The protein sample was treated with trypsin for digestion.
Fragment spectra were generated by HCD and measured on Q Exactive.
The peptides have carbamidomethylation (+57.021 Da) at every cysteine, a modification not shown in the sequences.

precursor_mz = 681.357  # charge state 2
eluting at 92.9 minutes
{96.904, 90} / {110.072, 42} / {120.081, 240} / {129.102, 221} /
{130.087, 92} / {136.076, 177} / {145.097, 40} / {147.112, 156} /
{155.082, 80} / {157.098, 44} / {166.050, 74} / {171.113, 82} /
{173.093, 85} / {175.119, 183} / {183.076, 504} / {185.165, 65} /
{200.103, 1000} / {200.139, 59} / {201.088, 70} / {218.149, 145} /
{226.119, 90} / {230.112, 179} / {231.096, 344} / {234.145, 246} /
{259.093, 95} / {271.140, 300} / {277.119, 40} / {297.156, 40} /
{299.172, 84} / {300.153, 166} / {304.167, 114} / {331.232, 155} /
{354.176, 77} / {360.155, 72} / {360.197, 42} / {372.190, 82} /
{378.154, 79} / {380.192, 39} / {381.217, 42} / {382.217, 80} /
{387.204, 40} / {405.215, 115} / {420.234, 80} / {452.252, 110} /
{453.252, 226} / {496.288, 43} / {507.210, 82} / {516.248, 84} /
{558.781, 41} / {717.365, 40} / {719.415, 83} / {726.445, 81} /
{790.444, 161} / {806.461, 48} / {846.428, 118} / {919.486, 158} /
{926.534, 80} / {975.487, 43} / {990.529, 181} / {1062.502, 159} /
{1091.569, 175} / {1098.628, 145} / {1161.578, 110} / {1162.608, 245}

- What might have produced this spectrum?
  AQATAEAM(ox)QILAK
Est. probability: 99%

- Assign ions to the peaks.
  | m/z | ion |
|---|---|
| 129.102 | y1-H2O |
| 130.087 | y1-NH3 |
| 145.097 | internal AT-CO |
| 147.112 | y1 |
| 155.082 | internal AT-H2O |
| 173.093 | internal AT |
| 183.076 | b2-NH3 |
| 200.103 | b2 |
| 200.139 | y2-H2O |
| 201.088 | internal AE |
| 218.149 | y2 |
| 271.140 | b3 |
| 331.232 | y3 |
| 354.176 | b4-H2O |
| 372.190 | b4 |
| 719.415 | y6 |
| 726.445 | y7-CH4SO |
| 790.444 | y7 |
| 919.486 | y8 |
| 926.534 | y9-CH4SO |
| 990.529 | y9 |
| 1091.569 | y10 |
| 1162.608 | y11 |

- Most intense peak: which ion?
  Ion b2 is the peak at m/z 200.103: the first 2 residues (AQ), charge 1+.

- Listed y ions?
  y1, y2, y3, y6, y7, y8, y9, y10 and y11.

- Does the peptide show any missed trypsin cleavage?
  None.

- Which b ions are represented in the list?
  b2, b3 and b4.